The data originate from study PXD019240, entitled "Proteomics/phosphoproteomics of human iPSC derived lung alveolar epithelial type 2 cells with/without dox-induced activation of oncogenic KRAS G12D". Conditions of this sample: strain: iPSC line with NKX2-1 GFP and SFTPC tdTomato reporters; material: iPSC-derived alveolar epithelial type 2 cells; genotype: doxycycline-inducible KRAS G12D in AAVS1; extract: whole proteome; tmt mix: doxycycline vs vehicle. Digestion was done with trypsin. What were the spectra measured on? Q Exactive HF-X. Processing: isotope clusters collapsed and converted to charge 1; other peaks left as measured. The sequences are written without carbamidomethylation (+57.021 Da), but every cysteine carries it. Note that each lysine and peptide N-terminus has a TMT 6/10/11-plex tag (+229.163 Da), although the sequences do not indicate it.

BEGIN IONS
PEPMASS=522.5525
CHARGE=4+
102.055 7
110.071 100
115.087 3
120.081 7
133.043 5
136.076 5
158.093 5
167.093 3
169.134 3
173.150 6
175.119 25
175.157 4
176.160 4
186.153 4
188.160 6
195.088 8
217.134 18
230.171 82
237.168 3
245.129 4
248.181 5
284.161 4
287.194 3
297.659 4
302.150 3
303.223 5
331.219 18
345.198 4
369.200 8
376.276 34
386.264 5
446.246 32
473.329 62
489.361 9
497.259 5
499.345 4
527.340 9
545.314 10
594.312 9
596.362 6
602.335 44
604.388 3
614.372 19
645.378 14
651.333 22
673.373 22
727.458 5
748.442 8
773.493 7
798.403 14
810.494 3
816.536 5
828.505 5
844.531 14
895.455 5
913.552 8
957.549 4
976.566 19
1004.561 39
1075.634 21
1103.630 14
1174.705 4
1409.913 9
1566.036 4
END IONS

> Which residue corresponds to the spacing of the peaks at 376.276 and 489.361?
gap=113.085; residue=leucine or isoleucine (L/I); residue mass=113.084

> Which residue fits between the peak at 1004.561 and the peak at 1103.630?
The spacing of 99.069 matches valine (V), whose residue mass is 99.068.

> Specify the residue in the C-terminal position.
It is lysine (K).

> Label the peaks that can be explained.
110.07 imm H, 133.04 imm C(cam), 230.17 cleaved tag, 345.20 b1, 376.28 y1, 489.36 y2, 604.39 y3, 748.44 y5, 773.49 b3, 816.54 a4, 844.53 b4, 976.57 a5, 1004.56 b5, 1075.63 a6, 1103.63 b6

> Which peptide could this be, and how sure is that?
DAKACVVHGSDLK, 99%